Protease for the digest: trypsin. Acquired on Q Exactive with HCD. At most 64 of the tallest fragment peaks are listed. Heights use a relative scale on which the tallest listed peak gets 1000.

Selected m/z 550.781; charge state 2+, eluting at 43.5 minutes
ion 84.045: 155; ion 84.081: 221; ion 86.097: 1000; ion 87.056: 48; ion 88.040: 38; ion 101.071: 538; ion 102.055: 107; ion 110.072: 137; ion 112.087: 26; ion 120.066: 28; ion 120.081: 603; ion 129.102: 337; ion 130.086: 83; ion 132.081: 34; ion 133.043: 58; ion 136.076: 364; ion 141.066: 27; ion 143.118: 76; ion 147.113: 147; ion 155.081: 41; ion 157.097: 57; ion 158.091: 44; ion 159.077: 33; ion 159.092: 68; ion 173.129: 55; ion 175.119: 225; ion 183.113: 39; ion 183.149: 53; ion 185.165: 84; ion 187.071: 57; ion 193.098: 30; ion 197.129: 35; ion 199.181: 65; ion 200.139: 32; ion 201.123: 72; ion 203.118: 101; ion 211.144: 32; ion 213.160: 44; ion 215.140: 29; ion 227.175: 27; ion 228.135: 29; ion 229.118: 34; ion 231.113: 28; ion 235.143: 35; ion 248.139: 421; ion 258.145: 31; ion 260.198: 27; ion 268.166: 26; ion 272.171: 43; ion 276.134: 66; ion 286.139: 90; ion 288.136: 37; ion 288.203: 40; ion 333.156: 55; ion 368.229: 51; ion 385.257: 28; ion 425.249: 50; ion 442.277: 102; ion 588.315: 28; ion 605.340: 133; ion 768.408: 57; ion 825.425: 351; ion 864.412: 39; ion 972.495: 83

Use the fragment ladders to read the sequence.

The uncharged mass of the precursor at m/z 550.781 (2+) is 1099.547 Da.

y series, read from the C-terminus, beginning at water plus a proton (19.018):
y1 175.119: +156.101 = R
y2 288.203: +113.084 = L/I
y3 385.257: +97.054 = P
y4 442.277: +57.020 = G
y5 605.340: +163.063 = Y
y6 768.408: +163.068 = Y
y7 825.425: +57.017 = G
y8 972.495: +147.070 = F
Gap between the last y ion and the whole peptide (MH+): 128.06 = A with the terminal +57.02

Stepping through the b ions from the N-terminus, beginning from a proton (1.007):
b2 276.134: +275.127 = tentatively F + Q, or K + M(+15.99), order unknown
b3 333.156: +57.022 = G

The match is the peptide [+57.0215]-AFGYYGPLR. Its calculated mass is 1099.545 Da. These steps cannot tell L from I.

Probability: 0.90
Fragment assignments:
ion	m/z
L/I immonium	86.097
a1	101.071
R-17 immonium	112.087
F immonium	120.081
Y immonium	136.076
internal GP	155.081
y1-17	158.091
y1	175.119
internal PL-28	183.149
internal PL	211.144
a2	248.139
internal GPL	268.166
b2	276.134
y2	288.203
b3	333.156
y3-17	368.229
y3	385.257
y4-17	425.249
y4	442.277
y5-17	588.315
y5	605.340
y6	768.408
y7	825.425
y8	972.495